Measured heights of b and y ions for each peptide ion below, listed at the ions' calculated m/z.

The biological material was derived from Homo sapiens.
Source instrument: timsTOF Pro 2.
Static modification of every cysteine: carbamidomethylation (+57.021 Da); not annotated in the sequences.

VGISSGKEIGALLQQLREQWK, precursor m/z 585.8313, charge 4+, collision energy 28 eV
    270.181 : 48% = b3
    333.192 : 27% = y2
    461.251 : 26% = y3
    464.759 : 45% = b10^2
    558.301 : 64% = y8^2
    614.844 : 68% = y9^2
    671.385 : 52% = y10^2
    706.904 : 76% = y11^2
    735.415 : 100% = y12^2
    746.394 : 33% = y5
    758.404 : 45% = b8
    791.957 : 83% = y13^2
    856.478 : 35% = y14^2
    859.478 : 46% = y6
    871.488 : 64% = b9
    928.510 : 60% = b10
    987.537 : 39% = y7
    999.547 : 46% = b11
    1036.068 : 44% = y18^2
    1112.631 : 14% = b12

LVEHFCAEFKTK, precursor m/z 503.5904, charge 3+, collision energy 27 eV
    240.134 : 43% = b4^2
    262.166 : 48% = y4^2
    342.202 : 36% = b3
    376.255 : 30% = y3
    429.202 : 45% = b7^2
    442.221 : 32% = y7^2
    479.261 : 27% = b4
    515.755 : 48% = y8^2
    523.324 : 34% = y4
    584.284 : 100% = y9^2
    626.330 : 36% = b5
    648.806 : 38% = y10^2
    652.366 : 34% = y5
    698.340 : 47% = y11^2
    723.404 : 19% = y6
    786.360 : 24% = b6
    857.397 : 19% = b7
    883.434 : 21% = y7
    986.440 : 13% = b8
    1030.503 : 53% = y8
    1133.508 : 12% = b9

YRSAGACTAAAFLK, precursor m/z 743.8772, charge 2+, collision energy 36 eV
    260.197 : 100% = y2
    478.302 : 93% = y4
    549.340 : 46% = y5
    721.424 : 67% = y7
    766.330 : 83% = b7
    867.378 : 64% = b8
    952.492 : 47% = y9
    1009.452 : 64% = b10
    1080.489 : 58% = b11
    1227.557 : 55% = b12
    1340.642 : 9% = b13

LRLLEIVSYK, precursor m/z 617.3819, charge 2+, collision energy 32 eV
    310.176 : 39% = y2
    383.277 : 44% = b3
    397.208 : 52% = y3
    496.277 : 64% = y4
    496.361 : 43% = b4
    609.361 : 65% = y5
    625.403 : 88% = b5
    738.403 : 65% = y6
    738.487 : 57% = b6
    837.556 : 100% = b7
    924.588 : 32% = b8
    964.571 : 51% = y8
    1087.651 : 16% = b9

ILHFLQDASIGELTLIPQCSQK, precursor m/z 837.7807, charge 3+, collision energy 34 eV
    362.203 : 11% = y3
    364.234 : 13% = b3
    374.176 : 25% = y6^2
    430.718 : 17% = y7^2
    511.303 : 8% = b4
    513.274 : 14% = b9^2
    522.234 : 21% = y4
    569.816 : 16% = b10^2
    598.327 : 15% = b11^2
    624.387 : 26% = b5
    650.293 : 9% = y5
    662.848 : 14% = b12^2
    687.358 : 18% = y12^2
    719.390 : 16% = b13^2
    743.900 : 8% = y13^2
    747.345 : 100% = y6
    752.445 : 16% = b6
    769.914 : 36% = b14^2
    826.456 : 21% = b15^2
    860.429 : 16% = y7
    867.472 : 12% = b7
    882.998 : 8% = b16^2
    938.509 : 16% = b8
    973.514 : 18% = y8
    995.554 : 11% = b18^2
    1025.542 : 7% = b9
    1074.554 : 14% = y19^2
    1074.561 : 8% = y9
    1075.569 : 21% = b19^2
    1138.625 : 11% = b10
    1187.645 : 14% = y10
    1195.647 : 13% = b11
    1316.688 : 13% = y11
    1324.690 : 9% = b12
    1538.821 : 8% = b14

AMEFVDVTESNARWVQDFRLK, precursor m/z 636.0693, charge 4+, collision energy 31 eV
    260.197 : 100% = y2
    479.196 : 50% = b4
    563.366 : 38% = y4
    693.291 : 28% = b6
    716.894 : 46% = y11^2
    760.410 : 55% = y12^2
    806.452 : 29% = y6
    824.931 : 47% = y13^2
    875.455 : 77% = y14^2
    905.520 : 5% = y7
    924.989 : 54% = y15^2
    982.503 : 74% = y16^2
    1032.037 : 52% = y17^2
    1105.571 : 44% = y18^2
    1648.855 : 5% = y13

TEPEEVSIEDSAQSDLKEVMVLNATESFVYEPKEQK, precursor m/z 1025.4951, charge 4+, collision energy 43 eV
    275.171 : 94% = y2
    457.193 : 49% = b4
    629.362 : 54% = y5
    772.336 : 100% = b7
    885.420 : 57% = b8
    921.468 : 72% = y7
    1007.004 : 83% = y17^2
    1121.059 : 65% = y19^2
    1254.636 : 42% = y10
    1299.162 : 95% = y22^2
    1484.727 : 15% = y12

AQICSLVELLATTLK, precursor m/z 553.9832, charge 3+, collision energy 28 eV
    260.197 : 34% = y2
    313.187 : 49% = b3
    462.292 : 31% = y4
    473.218 : 30% = b4
    533.329 : 100% = y5
    560.250 : 32% = b5
    646.413 : 40% = y6
    673.334 : 40% = b6
    759.497 : 30% = y7
    772.402 : 51% = b7
    888.540 : 93% = y8
    901.445 : 35% = b8
    987.608 : 36% = y9
    1014.529 : 34% = b9

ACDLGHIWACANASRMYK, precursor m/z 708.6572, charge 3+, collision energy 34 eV
    232.075 : 41% = b2
    347.102 : 72% = b3
    441.217 : 29% = y3
    460.186 : 30% = b4
    517.208 : 40% = b5
    597.318 : 26% = y4
    654.266 : 31% = b6
    679.311 : 49% = y11^2
    684.350 : 21% = y5
    685.292 : 70% = b12^2
    720.811 : 46% = b13^2
    755.387 : 40% = y6
    767.350 : 42% = b7
    804.382 : 5% = y13^2
    832.893 : 100% = y14^2
    869.430 : 38% = y7
    889.435 : 53% = y15^2
    946.948 : 51% = y16^2
    953.430 : 37% = b8
    1100.498 : 30% = y9
    1171.535 : 10% = y10
    1184.498 : 46% = b10
    1470.698 : 12% = y12

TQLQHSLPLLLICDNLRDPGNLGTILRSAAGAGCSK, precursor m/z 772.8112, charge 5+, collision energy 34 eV
    404.719 : 75% = b7^2
    451.197 : 35% = y4
    453.246 : 64% = b8^2
    509.788 : 36% = b9^2
    539.277 : 86% = y11^2
    566.330 : 62% = b10^2
    608.315 : 60% = b5
    622.872 : 76% = b11^2
    650.293 : 53% = y7
    695.347 : 31% = b6
    731.396 : 60% = y15^2
    808.431 : 100% = b7
    865.454 : 51% = y18^2
    905.484 : 51% = b8
    1018.568 : 18% = b9
    1114.596 : 70% = b19^2
    1131.652 : 28% = b10
    1244.736 : 31% = b11
    1256.671 : 40% = b22^2
    1357.820 : 29% = b12

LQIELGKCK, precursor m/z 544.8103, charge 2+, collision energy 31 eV
    242.150 : 89% = b2
    355.234 : 48% = b3
    435.238 : 95% = y3
    484.277 : 28% = b4
    492.260 : 68% = y4
    597.361 : 28% = b5
    605.344 : 48% = y5
    734.387 : 84% = y6
    847.471 : 100% = y7
    942.508 : 41% = b8
    975.529 : 56% = y8

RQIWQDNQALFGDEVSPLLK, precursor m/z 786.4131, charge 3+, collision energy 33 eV
    398.251 : 8% = b3
    470.334 : 37% = y4
    471.233 : 9% = b7^2
    535.262 : 100% = b8^2
    552.800 : 86% = y10^2
    557.366 : 47% = y5
    570.781 : 82% = b9^2
    584.330 : 42% = b4
    609.342 : 47% = y11^2
    627.323 : 62% = b10^2
    656.434 : 27% = y6
    700.857 : 31% = b11^2
    708.890 : 39% = y13^2
    712.389 : 18% = b5
    729.368 : 32% = b12^2
    785.477 : 36% = y7
    786.881 : 44% = b13^2
    827.416 : 26% = b6
    851.403 : 11% = b14^2
    887.455 : 31% = y16^2
    900.504 : 50% = y8
    900.937 : 55% = b15^2
    941.459 : 52% = b7
    944.453 : 34% = b16^2
    957.525 : 66% = y9
    980.494 : 47% = y17^2
    1049.521 : 16% = b18^2
    1069.517 : 16% = b8
    1104.594 : 69% = y10
    1140.554 : 36% = b9
    1217.678 : 31% = y11
    1253.639 : 29% = b10
    1288.715 : 27% = y12
    1400.707 : 14% = b11
    1416.773 : 16% = y13

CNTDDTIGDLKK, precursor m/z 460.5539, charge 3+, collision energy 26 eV
    275.081 : 18% = b2
    275.208 : 27% = y2
    376.129 : 27% = b3
    387.740 : 33% = y7^2
    388.292 : 19% = y3
    491.155 : 46% = b4
    502.767 : 24% = y9^2
    503.319 : 27% = y4
    553.290 : 20% = y10^2
    560.340 : 100% = y5
    606.182 : 25% = b5
    610.312 : 24% = y11^2
    673.424 : 21% = y6
    707.230 : 25% = b6
    774.472 : 16% = y7
    889.499 : 13% = y8
    1004.526 : 15% = y9